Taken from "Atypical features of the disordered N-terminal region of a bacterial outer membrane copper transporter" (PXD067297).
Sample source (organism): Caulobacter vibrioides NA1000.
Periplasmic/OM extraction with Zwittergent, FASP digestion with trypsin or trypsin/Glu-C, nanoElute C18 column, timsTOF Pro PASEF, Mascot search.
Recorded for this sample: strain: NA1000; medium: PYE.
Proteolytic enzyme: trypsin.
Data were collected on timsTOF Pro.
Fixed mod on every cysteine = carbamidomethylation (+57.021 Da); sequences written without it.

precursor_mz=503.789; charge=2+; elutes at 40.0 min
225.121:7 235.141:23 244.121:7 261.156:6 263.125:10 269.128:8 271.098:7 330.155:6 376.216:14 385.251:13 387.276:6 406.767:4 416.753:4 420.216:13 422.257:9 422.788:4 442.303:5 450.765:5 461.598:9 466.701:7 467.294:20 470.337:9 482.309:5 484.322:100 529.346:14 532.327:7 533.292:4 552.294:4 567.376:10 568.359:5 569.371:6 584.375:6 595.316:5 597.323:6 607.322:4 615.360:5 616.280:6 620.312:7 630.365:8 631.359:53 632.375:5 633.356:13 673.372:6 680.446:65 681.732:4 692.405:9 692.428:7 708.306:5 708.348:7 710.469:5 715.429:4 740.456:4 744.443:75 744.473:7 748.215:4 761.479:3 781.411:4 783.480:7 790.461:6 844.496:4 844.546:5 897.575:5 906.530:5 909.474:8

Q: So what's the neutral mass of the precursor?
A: 1005.563 Da, found by subtracting 1.00728 from the m/z and multiplying the difference by 2.

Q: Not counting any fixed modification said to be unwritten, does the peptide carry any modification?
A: The answer is yes: oxidation on M4.

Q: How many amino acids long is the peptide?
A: The peptide is 8 residues long.

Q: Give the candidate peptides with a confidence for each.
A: YVLM(+15.99)PLRV (confidence 99%)

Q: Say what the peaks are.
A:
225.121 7 unassigned
235.141 23 a2
244.121 7 unassigned
261.156 6 unassigned
263.125 10 unassigned
269.128 8 unassigned
271.098 7 unassigned
330.155 6 unassigned
376.216 14 b3
385.251 13 unassigned
387.276 6 y3
406.767 4 unassigned
416.753 4 unassigned
420.216 13 unassigned
422.257 9 y7^2+
422.788 4 unassigned
442.303 5 unassigned
450.765 5 unassigned
461.598 9 unassigned
466.701 7 unassigned
467.294 20 y4-NH3
470.337 9 unassigned
482.309 5 unassigned
484.322 100 y4
529.346 14 unassigned
532.327 7 unassigned
533.292 4 unassigned
552.294 4 unassigned
567.376 10 unassigned
568.359 5 unassigned
569.371 6 unassigned
584.375 6 unassigned
595.316 5 unassigned
597.323 6 unassigned
607.322 4 unassigned
615.360 5 unassigned
616.280 6 unassigned
620.312 7 b5
630.365 8 unassigned
631.359 53 y5
632.375 5 unassigned
633.356 13 unassigned
673.372 6 unassigned
680.446 65 y6-CH4SO
681.732 4 unassigned
692.405 9 unassigned
692.428 7 unassigned
708.306 5 unassigned
708.348 7 unassigned
710.469 5 unassigned
715.429 4 unassigned
740.456 4 unassigned
744.443 75 y6
744.473 7 unassigned
748.215 4 unassigned
761.479 3 unassigned
781.411 4 unassigned
783.480 7 unassigned
790.461 6 unassigned
844.496 4 unassigned
844.546 5 unassigned
897.575 5 unassigned
906.530 5 unassigned
909.474 8 unassigned

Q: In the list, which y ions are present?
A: y3, y4, y5, y6 and y7.

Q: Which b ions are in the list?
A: b3 and b5.

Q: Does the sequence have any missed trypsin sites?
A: Number missed: 1, directly after R7.